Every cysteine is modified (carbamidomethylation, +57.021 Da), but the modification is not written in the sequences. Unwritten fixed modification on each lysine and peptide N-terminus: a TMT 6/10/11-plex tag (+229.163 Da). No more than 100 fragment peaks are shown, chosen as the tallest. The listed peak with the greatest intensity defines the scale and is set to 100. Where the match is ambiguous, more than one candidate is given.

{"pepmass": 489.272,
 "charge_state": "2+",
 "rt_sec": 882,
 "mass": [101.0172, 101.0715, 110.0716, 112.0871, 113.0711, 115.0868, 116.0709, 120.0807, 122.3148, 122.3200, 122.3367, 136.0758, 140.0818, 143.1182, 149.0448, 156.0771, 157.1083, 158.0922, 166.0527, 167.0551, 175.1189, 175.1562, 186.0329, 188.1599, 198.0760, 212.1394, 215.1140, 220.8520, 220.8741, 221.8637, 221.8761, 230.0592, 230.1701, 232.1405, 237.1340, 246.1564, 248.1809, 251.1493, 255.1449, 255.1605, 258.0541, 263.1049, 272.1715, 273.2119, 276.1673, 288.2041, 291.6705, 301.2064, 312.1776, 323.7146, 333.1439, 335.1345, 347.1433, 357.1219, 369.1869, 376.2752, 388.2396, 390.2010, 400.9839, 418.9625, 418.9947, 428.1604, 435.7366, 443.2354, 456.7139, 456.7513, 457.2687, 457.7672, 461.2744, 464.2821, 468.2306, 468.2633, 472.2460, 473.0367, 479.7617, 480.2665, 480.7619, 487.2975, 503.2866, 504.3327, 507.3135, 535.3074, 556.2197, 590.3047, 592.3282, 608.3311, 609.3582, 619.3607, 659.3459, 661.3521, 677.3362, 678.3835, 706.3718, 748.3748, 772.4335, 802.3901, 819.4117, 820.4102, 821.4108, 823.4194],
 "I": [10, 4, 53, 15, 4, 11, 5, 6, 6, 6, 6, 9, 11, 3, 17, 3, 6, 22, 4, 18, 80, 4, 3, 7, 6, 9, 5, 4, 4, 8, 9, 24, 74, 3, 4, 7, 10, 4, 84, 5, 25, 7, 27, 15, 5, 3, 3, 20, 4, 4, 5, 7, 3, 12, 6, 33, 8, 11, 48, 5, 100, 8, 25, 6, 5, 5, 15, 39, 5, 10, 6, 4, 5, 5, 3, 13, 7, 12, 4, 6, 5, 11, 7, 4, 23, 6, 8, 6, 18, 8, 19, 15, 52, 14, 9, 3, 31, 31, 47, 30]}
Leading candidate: ASFGNPR
P(correct): 98%
Other candidates: none
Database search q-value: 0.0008
Measured neutral mass: 976.529 Da
Order not shown by the fragments: none
Marked peaks: 112.0871 = R-NH3 immonium; 120.0807 = F immonium; 157.1083 = y1-H2O; 158.0922 = y1-NH3; 175.1189 = y1; 230.1701 = tag ion; 255.1449 = y2-NH3; 272.1715 = y2; 273.2119 = a1; 301.2064 = b1; 369.1869 = y3-NH3; 388.2396 = b2; 443.2354 = y4; 480.2665 = prec-H2O²⁺; 480.7619 = prec-NH3²⁺; 507.3135 = a3; 535.3074 = b3; 590.3047 = y5; 592.3282 = b4; 677.3362 = y6; 706.3718 = b5

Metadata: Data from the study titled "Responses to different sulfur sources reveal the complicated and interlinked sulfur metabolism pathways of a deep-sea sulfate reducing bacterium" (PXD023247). Species sampled: Oceanidesulfovibrio marinus. Conditions of this sample: run type: fraction series; strain: CS1; material: cells. Peptides were generated by digestion with trypsin. Note that the data were acquired on Q Exactive Plus with HCD fragmentation.